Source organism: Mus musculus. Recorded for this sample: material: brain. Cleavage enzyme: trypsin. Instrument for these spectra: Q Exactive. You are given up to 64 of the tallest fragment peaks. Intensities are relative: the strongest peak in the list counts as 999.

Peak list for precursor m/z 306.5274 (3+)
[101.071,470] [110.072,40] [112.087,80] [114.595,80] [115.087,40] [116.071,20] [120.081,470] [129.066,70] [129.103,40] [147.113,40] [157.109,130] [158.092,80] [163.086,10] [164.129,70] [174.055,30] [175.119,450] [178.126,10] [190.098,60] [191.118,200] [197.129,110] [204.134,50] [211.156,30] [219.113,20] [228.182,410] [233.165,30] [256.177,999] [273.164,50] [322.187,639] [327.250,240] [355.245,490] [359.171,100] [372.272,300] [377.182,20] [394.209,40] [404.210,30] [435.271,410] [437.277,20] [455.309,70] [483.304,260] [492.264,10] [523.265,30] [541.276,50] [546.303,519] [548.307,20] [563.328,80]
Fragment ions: 256.177 (b2+) | 322.187 (y2+) | 546.303 (y4-NH3+) | 355.245 (b3+) | 101.071 (imm. Q) | 120.081 (b2-NH3++) | 175.119 (y1+) | 228.182 (a2+) | 435.271 (y3+) | 483.304 (b4+) | 327.250 (a3+) | 157.109 (y1-H2O+) | 112.087 (imm. R-NH3) | 158.092 (y1-NH3+) | 563.328 (y4+) | 455.309 (a4+) | 178.126 (b3++)
Top candidate: RVVQIFR
Probability correct: 99%
Modified residues: none
Calculated mass: 916.5607 Da
Explained intensity: 78%
Backbone bonds with an ion: 5 of 6
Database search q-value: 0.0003
Precursor neutral mass: 916.560 Da
Order not fixed by the main ion series: R1-V2